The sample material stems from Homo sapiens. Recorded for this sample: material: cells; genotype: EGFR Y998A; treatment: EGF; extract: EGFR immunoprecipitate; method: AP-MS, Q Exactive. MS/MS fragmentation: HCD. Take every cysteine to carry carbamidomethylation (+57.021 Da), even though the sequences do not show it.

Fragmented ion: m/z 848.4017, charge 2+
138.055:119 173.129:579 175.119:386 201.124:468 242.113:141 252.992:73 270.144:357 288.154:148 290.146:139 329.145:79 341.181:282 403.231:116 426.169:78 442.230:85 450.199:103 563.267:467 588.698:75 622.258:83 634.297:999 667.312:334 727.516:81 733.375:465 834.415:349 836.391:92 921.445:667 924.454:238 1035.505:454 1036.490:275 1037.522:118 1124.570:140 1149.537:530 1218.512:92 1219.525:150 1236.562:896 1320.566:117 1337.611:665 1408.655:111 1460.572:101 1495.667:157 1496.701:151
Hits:
* SLSATSNNSTVACIDR - confident, 99%
Chemical formula: C66H114N22O28S
Monoisotopic mass: 1694.7894 Da
From protein: Epidermal growth factor receptor (EGFR, P00533)
Position in protein: 1037-1052
Taxon: Homo sapiens
Neutral mass: 1694.789 Da
Order not shown by the fragments: S1-L2
Interpreted peaks:
138.055 119 n/a
173.129 579 a(2)
175.119 386 y(1)
201.124 468 b(2)
242.113 141 n/a
252.992 73 n/a
270.144 357 b(3)-H2O
288.154 148 b(3)
290.146 139 y(2)
329.145 79 n/a
341.181 282 b(4)-H2O
403.231 116 y(3)
426.169 78 n/a
442.230 85 b(5)-H2O
450.199 103 n/a
563.267 467 y(4)
588.698 75 n/a
622.258 83 n/a
634.297 999 y(5)
667.312 334 n/a
727.516 81 n/a
733.375 465 y(6)
834.415 349 y(7)
836.391 92 n/a
921.445 667 y(8)
924.454 238 n/a
1035.505 454 y(9)
1036.490 275 n/a
1037.522 118 n/a
1124.570 140 n/a
1149.537 530 y(10)
1218.512 92 n/a
1219.525 150 y(11)-NH3
1236.562 896 y(11)
1320.566 117 y(12)-NH3
1337.611 665 y(12)
1408.655 111 y(13)
1460.572 101 n/a
1495.667 157 y(14)
1496.701 151 n/a